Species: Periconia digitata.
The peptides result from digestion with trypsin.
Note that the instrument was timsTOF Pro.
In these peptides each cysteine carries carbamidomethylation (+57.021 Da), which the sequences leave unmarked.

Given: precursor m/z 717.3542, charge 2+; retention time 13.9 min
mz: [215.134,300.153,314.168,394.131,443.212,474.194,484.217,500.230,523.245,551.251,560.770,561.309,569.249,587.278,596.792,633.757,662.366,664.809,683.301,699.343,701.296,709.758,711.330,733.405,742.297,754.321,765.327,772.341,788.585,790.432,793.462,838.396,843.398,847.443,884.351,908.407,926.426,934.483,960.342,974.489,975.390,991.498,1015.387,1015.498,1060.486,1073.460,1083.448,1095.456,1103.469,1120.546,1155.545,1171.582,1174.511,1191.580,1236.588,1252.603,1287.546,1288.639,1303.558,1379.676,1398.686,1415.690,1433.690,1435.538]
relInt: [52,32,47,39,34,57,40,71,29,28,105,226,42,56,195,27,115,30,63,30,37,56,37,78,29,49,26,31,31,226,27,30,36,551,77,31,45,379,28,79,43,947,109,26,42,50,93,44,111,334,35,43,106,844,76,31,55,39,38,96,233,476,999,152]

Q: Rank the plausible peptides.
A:
#1 EIAEGSGGATAETIK | 99%

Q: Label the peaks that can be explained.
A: 215.134 is a2, 314.168 is b3, 443.212 is b4, 500.230 is b5, 560.770 is y12^2+, 561.309 is y5, 569.249 is b6-H2O, 587.278 is y13-H2O^2+, 662.366 is y6, 683.301 is b8-H2O, 701.296 is b8, 733.405 is y7, 754.321 is b9-H2O, 772.341 is b9, 790.432 is y8, 847.443 is y9, 926.426 is b11-H2O, 934.483 is y10, 974.489 is y11-NH3, 991.498 is y11, 1073.460 is b12, 1120.546 is y12, 1174.511 is b13, 1191.580 is y13

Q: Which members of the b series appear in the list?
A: b3, b4, b5, b8, b9, b12 and b13.

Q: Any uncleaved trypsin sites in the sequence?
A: No missed sites.